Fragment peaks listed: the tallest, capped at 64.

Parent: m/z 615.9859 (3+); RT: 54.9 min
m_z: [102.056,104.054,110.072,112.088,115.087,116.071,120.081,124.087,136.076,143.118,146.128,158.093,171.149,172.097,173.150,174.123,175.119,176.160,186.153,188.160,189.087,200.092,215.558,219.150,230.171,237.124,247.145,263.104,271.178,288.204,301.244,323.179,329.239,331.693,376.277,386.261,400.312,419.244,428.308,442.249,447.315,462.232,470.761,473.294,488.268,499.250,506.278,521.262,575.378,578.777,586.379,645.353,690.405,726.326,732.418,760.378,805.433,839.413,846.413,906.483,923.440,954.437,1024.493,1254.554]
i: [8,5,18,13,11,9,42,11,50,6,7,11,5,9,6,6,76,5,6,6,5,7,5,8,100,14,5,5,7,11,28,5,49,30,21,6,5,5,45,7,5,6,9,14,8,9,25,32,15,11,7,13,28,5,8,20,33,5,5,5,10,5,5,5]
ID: [TMT6plex]-VVFDDTYDRSMLR
Est. probability: 99%
Other candidates: none in contention
Molecular formula: C78[13C]4H129N20[15N]O25S; Monoisotopic mass: 1844.9294 Da; Precursor error: +3.5 ppm; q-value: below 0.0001; Organism: Mus musculus
Peak annotations: 175.119: y1 | 288.204: y2 | 419.244: y3 | 506.278: y4 | 331.693: y5^2+ | 521.262: y8^2+ | 578.777: y9^2+ | 329.239: b1 | 428.308: b2 | 575.378: b3 | 690.405: b4 | 805.433: b5 | 906.483: b6 | 158.093: y1-NH3 | 271.178: y2-NH3 | 488.268: y4-H2O | 645.353: y5-NH3 | 323.179: y5-NH3^2+ | 760.378: y6-NH3 | 923.440: y7-NH3 | 1024.493: y8-NH3 | 1254.554: y10-NH3 | 301.244: a1 | 400.312: a2 | 219.150: int VF-CO | 247.145: int VF | 263.104: int FD | 104.054: Imm-M | 112.088: Imm-R-NH3 | 120.081: Imm-F | 136.076: Imm-Y | 230.171: whole tag

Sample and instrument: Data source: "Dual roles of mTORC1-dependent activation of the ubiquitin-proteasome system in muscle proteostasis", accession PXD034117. Organism: Mus musculus. Experimental condition: material: skeletal muscle. Proteins were proteolysed with trypsin. MS/MS acquired on Q Exactive HF.